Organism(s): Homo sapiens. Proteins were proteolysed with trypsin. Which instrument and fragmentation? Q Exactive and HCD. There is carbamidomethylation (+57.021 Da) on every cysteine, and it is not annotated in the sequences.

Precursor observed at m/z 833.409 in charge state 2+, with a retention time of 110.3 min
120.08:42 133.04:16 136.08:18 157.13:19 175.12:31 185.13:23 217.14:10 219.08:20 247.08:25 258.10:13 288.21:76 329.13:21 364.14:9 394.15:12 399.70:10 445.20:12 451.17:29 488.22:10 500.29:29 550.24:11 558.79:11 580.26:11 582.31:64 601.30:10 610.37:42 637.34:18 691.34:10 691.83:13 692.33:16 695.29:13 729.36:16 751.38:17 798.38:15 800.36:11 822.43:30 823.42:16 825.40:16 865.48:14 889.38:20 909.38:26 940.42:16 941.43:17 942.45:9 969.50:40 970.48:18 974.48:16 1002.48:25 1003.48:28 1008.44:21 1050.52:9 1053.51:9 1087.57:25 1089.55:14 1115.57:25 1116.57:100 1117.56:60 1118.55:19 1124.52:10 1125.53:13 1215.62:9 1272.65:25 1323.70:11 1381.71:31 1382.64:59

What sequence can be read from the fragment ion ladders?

For the precursor at m/z 833.409 in charge state 2+, the neutral mass is 1664.803 Da.

y series, C-terminal end first, starting from the mass of water plus a proton (19.018):
y1 175.12: +156.10 = R
y2 288.21: +113.09 = L/I
y4 500.29: +212.08 = possibly D + P
y5 637.34: +137.05 = H
y6 751.38: +114.04 = N
y7 822.43: +71.05 = A
y8 969.50: +147.07 = F
y9 1116.57: +147.07 = F
y10 1215.62: +99.05 = V
y11 1272.65: +57.03 = G
Difference between MH+ and the last y ion: 393.16 = an unread stretch

b ions in order from the N-terminus, measured from a proton (1.007):
b2 247.08: +246.07 = possibly D + M
b3 394.15: +147.07 = F
b4 451.17: +57.02 = G
b5 550.24: +99.07 = V

Combined: [246.07 Da]FGVFFANH[212.08 Da]LR. These steps give only the mass of each gap. Leu and Ile weigh the same, so both are written L.

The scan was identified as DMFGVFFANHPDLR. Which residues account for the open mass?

- DM: calculated 246.067, observed 246.07
- PD: calculated 212.080, observed 212.08
Peptide mass: 1664.777 Da (calculated).

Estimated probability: 0.99
Fragment assignments:
m/z 120.08: immonium F
m/z 175.12: y(1)
m/z 219.08: a(2)
m/z 247.08: b(2)
m/z 288.21: y(2)
m/z 394.15: b(3)
m/z 451.17: b(4)
m/z 500.29: y(4)
m/z 550.24: b(5)
m/z 558.79: y(9)^2+
m/z 637.34: y(5)
m/z 751.38: y(6)
m/z 822.43: y(7)
m/z 969.50: y(8)
m/z 1116.57: y(9)
m/z 1215.62: y(10)
m/z 1272.65: y(11)